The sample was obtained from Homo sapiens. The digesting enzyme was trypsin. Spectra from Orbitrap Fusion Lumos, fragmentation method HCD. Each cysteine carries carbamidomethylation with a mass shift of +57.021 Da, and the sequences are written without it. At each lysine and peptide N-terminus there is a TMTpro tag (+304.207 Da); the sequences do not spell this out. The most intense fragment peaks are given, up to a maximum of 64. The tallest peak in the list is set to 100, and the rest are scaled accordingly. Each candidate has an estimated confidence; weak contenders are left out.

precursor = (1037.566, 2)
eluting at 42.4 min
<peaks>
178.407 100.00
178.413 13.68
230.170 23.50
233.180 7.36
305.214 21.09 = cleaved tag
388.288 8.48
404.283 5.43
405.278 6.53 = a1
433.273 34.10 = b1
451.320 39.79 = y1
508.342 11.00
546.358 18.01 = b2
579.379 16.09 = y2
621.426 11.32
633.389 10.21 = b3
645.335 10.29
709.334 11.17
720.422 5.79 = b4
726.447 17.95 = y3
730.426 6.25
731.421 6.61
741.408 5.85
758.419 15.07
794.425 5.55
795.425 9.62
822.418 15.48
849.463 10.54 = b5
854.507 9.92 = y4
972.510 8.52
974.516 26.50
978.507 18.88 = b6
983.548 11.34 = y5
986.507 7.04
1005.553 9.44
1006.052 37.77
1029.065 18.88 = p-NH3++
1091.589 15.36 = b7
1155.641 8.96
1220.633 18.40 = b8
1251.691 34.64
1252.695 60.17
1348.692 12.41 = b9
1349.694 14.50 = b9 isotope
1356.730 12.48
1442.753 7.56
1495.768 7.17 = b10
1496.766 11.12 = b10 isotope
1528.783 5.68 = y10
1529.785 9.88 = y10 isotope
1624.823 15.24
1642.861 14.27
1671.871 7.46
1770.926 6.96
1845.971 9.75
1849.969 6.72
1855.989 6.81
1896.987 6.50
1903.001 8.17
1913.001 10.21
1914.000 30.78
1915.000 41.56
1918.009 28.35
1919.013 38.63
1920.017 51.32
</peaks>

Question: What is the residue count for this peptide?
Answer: Residues: 12.

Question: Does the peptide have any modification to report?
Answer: No, none to report.

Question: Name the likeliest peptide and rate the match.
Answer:
* QLSSEELEQFQK, 99%

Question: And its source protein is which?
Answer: Isoleucine--tRNA ligase, cytoplasmic (IARS1, P41252), residues 918 to 929.

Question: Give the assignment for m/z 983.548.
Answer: It is y5 at m/z 983.548: the last 5 residues (EQFQK), charge 1+.

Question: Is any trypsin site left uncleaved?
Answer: Missed sites: 0.

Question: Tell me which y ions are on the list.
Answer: y1, y2, y3, y4, y5 and y10.